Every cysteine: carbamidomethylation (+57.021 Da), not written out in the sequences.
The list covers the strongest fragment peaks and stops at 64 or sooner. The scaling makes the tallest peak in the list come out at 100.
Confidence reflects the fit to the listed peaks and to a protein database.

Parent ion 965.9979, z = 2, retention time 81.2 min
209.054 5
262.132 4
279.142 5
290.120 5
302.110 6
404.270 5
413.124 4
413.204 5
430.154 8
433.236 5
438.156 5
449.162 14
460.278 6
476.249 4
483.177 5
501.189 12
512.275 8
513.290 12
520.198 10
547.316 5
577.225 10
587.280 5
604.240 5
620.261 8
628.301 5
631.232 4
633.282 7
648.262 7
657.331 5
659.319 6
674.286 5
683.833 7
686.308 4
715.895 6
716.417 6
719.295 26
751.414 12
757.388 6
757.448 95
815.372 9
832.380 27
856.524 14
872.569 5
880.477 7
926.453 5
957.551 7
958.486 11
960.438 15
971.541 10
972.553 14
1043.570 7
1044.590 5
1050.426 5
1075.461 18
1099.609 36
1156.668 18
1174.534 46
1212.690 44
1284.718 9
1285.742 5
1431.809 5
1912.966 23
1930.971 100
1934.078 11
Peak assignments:
mz,ion
460.278,y4
547.316,y5
757.448,y7
856.524,y8
971.541,y9
1099.609,y10
1212.690,y11
715.895,y13 2+
751.414,y14 2+
430.154,b4
501.189,b5
648.262,b6
719.295,b7
832.380,b8
960.438,b9
1075.461,b10
1174.534,b11
413.124,b4-NH3
483.177,b5-H2O
631.232,b6-NH3
815.372,b8-NH3
620.261,a6
1930.971,precursor
449.162,int(DDAF)
Likeliest peptide: AQDDAFALQDVPLSSVVR (high)
Theoretical neutral mass: 1929.9796 Da; Precursor error: +0.8 ppm; Matched intensity: 65%; Bond coverage: 10 of 17; Taxon: Bos taurus; Order taken from the database: A1-D4, P12-L13, S15-R18

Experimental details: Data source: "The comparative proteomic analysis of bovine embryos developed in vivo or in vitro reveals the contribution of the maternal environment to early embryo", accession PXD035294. In terms of species, the sample is from Bos taurus. Recorded for this sample: material: pool of 4 embryos; time: blastocyst. Digestion was done with trypsin. Spectra were acquired on timsTOF.